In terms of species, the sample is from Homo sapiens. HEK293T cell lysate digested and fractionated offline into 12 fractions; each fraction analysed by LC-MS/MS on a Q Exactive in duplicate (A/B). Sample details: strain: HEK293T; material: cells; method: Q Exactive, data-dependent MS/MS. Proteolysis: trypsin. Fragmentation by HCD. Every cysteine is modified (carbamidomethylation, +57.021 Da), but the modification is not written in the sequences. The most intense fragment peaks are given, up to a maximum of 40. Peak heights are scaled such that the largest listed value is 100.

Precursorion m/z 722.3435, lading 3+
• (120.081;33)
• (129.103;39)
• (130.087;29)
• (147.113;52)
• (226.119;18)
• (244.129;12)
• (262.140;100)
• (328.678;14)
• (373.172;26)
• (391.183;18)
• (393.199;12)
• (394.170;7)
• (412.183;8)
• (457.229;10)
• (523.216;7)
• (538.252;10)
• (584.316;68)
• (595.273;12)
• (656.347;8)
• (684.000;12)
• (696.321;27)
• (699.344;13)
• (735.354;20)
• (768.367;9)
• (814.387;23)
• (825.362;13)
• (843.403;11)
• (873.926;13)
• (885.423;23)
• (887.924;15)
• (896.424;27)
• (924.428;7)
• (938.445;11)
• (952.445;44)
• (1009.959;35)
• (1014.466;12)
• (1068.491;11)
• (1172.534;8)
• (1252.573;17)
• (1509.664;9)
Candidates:
1. DLRRDEQPSGSVETGFEDK, 99%
Formula: C89H141N27O36
Theoretical neutral mass: 2164.0033 Da
Precursor mass error: +2.5 ppm
Bonds covered: 13 of 18
Protein match: Poly(A) RNA polymerase, mitochondrial (MTPAP, Q9NVV4)
Location: 39-57
Stretches of unproven order: L2-D5, P8-S9, G10-S11
Annotation: 147.113: y1 +K, 262.140: y2 +D, 391.183: y3 +E, 538.252: y4 +F, 595.273: y5 +G, 696.321: y6 +T, 825.362: y7 +E, 924.428: y8 +V, 1068.491: y10 +GS, 1252.573: y12 +PS, 1509.664: y14 +EQ, 684.000: y18(3+), 656.347: b5, 328.678: b5(2+), 393.199: b6(2+) +E, 457.229: b7(2+) +Q, 735.354: b13(2+), 814.387: b15(2+) +TG, 887.924: b16(2+) +F, 952.445: b17(2+) +E, 1009.959: b18(2+) +D, 129.103: y1-H2O, 130.087: y1-NH3, 244.129: y2-H2O, 373.172: y3-H2O, 768.367: b6-NH3, 896.424: b7-NH3, 226.119: int. QP, 120.081: imm F